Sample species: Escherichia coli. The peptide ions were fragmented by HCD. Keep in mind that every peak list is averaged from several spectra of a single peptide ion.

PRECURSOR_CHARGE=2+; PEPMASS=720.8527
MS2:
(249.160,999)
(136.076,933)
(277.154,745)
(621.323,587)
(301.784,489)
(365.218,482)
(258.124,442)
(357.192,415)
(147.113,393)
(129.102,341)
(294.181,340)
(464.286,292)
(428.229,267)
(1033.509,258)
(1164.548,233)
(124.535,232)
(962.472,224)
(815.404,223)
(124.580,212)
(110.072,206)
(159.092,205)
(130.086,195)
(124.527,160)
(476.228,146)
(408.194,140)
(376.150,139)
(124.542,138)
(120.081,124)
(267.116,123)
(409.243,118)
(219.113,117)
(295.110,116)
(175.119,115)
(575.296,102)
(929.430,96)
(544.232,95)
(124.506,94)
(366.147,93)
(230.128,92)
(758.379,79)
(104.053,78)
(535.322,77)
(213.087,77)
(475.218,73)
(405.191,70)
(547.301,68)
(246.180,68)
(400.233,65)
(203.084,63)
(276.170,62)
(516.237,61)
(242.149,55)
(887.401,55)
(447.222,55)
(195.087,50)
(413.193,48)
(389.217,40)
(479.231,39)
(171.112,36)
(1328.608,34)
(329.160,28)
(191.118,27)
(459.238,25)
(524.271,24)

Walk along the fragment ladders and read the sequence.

The neutral mass of the precursor (m/z 720.8527, 2+) is 1439.691 Da.

Here is the y series, read from the C-terminus and starting from water plus a proton (19.018):
y1 147.113: +128.095 = K
y2 246.180: +99.067 = V
y3 409.243: +163.063 = Y
y4 524.271: +115.028 = D
y5 621.323: +97.052 = P
y6 758.379: +137.056 = H
y7 815.404: +57.025 = G
y8 962.472: +147.068 = F
y9 1033.509: +71.037 = A
y10 1164.548: +131.039 = M
MH+ - last y ion: 276.15 = maybe L/I + Y; order not shown

Stepping through the b ions from the N-terminus, beginning from a proton (1.007):
b2 277.154: +276.147 = maybe L/I + Y; order not shown
b3 408.194: +131.040 = M
b4 479.231: +71.037 = A

Partial sequence: [276.147]MAFGHPDYVK.

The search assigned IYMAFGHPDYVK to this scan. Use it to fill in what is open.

Gap 276.147 -> IY (276.147)
Total: 1439.691 Da calculated, 1439.691 Da from the precursor.

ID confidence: high
Identified fragments: 147.113 -> y1 | 246.180 -> y2 | 409.243 -> y3 | 524.271 -> y4 | 621.323 -> y5 | 758.379 -> y6 | 815.404 -> y7 | 962.472 -> y8 | 1033.509 -> y9 | 1164.548 -> y10 | 277.154 -> b2 | 408.194 -> b3 | 479.231 -> b4 | 129.102 -> y1-H2O | 130.086 -> y1-NH3 | 249.160 -> a2 | 191.118 -> internal AF-CO | 195.087 -> internal GH | 203.084 -> internal MA | 213.087 -> internal PD | 219.113 -> internal AF | 267.116 -> internal YM-CO | 295.110 -> internal YM | 366.147 -> internal YMA | 376.150 -> internal PDY | 413.193 -> internal AFGH | 475.218 -> internal PDYV | 104.053 -> immonium M | 110.072 -> immonium H | 120.081 -> immonium F | 136.076 -> immonium Y